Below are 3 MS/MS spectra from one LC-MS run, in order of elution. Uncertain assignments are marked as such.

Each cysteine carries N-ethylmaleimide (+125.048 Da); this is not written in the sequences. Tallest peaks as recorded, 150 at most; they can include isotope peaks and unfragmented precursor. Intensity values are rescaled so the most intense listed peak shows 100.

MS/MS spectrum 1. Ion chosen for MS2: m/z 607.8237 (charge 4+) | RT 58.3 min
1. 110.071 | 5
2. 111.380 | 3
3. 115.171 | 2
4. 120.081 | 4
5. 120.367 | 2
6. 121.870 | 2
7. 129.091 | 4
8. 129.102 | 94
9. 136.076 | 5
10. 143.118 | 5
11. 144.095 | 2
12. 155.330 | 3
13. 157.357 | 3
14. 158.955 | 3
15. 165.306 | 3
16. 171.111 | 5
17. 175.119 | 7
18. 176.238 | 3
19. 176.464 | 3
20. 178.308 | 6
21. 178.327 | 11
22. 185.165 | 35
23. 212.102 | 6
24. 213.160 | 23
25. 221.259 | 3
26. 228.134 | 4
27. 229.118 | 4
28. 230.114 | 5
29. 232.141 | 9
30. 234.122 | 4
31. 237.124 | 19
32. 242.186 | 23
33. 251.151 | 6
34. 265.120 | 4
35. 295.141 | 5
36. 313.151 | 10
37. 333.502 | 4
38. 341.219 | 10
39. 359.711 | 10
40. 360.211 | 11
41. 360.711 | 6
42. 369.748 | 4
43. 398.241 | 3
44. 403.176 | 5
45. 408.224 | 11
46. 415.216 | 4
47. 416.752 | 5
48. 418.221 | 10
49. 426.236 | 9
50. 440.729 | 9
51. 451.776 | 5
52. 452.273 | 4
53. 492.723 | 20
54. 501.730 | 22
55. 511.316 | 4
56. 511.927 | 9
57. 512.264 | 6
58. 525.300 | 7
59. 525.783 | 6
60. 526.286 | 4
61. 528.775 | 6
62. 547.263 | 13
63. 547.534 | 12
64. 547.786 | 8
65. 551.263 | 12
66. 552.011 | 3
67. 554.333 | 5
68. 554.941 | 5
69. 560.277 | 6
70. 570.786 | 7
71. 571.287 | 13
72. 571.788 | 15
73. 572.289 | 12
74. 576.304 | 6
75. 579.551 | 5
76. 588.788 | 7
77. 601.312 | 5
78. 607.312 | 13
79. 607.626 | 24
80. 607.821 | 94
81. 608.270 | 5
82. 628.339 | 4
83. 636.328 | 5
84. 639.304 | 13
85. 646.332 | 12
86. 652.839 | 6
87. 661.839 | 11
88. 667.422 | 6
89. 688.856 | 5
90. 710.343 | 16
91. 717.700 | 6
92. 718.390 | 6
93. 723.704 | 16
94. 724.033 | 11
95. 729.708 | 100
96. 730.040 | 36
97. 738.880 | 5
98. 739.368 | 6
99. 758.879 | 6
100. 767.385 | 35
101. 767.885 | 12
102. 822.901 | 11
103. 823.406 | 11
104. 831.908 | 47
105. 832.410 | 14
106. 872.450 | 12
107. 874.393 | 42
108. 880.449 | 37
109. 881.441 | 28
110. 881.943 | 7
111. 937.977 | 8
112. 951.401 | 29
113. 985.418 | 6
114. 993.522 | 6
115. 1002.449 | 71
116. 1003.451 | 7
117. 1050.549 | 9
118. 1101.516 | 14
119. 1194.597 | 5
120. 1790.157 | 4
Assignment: IKPGGTIVEGT(-18.01)AGNTGIGLAHVCR
Chance of being right: 0.85
Competing matches: none close
Molecular formula: C105H174N32O32S
Theoretical neutral mass: 2427.2693 Da
Marked peaks:
729.708,y22(3+)
831.908,y16(2+)
880.449,y7
730.040,y22(3+) M+1
767.385,y15(2+)
881.441,y17(2+)
242.186,b2
710.343,y5
832.410,y16(2+) M+1
639.304,y4
547.534,y22(4+)
872.450,y17-H2O(2+)
767.885,y15(2+) M+1
823.406,y16-H2O(2+) M+1
822.901,y16-H2O(2+)
661.839,y12(2+)
313.151,int(PGGT)
341.219,int(GIGL)
426.236,int(PGGTI)
1050.549,y9
511.927,y15(3+)
440.729,y7(2+)
937.977,y18(2+)
547.786,y22(4+) M+1
881.943,y17(2+) M+1
175.119,y1
525.783,y9(2+)
212.102,int(PGG)
993.522,y8
667.422,b7
652.839,y12-H2O(2+)
718.390,b16(2+)
512.264,y15(3+) M+1
758.879,y15-NH3(2+)
576.304,y10(2+)
579.551,y23(4+)
554.333,b6
554.941,y16(3+)
110.071,imm. H
403.176,y2
738.880,y14(2+)
228.134,int(GIG)
526.286,y9(2+) M+1

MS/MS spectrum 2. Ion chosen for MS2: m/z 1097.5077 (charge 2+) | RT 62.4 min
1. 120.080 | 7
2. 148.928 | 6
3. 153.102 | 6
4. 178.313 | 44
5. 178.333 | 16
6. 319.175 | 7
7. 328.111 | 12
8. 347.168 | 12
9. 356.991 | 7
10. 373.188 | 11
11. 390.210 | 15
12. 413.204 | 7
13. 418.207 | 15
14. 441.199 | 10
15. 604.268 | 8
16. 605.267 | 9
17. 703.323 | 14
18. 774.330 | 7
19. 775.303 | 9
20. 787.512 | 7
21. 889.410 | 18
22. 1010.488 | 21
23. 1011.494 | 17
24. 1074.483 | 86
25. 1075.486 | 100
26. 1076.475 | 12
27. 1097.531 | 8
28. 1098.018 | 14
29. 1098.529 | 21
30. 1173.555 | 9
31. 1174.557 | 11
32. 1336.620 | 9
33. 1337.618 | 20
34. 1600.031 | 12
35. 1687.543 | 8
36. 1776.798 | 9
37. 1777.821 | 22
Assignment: AGAFAPN(+0.98)DIYVPAGNTGM(+15.99)EPGK
Chance of being right: 0.30
Competing matches: AGAFAPNDIYVPAGN(+0.98)TGM(+15.99)EPGK (0.15)
Marked peaks, assuming the first:
1075.486,y11 M+1
1074.483,y11
1010.488,y11-CH4SO
1011.494,y11-CH4SO M+1
418.207,b5
390.210,a5
703.323,int(PN(+0.98)DIYV)
328.111,int(PN(+0.98)D)
347.168,b4
1174.557,y12 M+1
441.199,int(PN(+0.98)DI)
1336.620,y13
1776.798,y17
1173.555,y12
319.175,a4
120.080,imm. F
413.204,y4-NH3

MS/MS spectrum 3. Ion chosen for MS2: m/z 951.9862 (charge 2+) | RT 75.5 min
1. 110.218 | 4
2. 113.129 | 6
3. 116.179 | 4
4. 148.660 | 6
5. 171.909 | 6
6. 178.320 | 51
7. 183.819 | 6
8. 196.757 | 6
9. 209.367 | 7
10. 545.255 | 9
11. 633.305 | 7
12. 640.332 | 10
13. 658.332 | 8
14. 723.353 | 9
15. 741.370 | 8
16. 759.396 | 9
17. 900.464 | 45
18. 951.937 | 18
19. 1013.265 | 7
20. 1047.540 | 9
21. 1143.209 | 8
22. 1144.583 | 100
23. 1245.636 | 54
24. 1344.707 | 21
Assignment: IATGSEVTPFPGIEIDEK
Chance of being right: 0.90
Competing matches: none close
Molecular formula: C85H135N19O30
Theoretical neutral mass: 1901.9622 Da
Specificity: one end was not made by the enzyme
Marked peaks:
1144.583,y10
1245.636,y11
900.464,y8
1344.707,y12
640.332,b7-H2O
759.396,b8
1047.540,y9
741.370,b8-H2O
658.332,b7
633.305,y5

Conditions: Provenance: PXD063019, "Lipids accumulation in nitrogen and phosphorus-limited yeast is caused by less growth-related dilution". The study's record names Yarrowia lipolytica and Rhodotorula toruloides. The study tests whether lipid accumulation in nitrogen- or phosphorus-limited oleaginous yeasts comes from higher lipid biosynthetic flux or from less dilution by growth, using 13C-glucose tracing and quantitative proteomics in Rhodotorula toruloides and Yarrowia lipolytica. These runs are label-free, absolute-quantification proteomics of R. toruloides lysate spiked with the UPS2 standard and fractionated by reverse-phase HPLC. Conditions of this sample: strain: IFO0880; material: cells; method: label-free data-dependent acquisition, Orbitrap Fusion Lumos. The digestion used trypsin. Acquired with HCD fragmentation.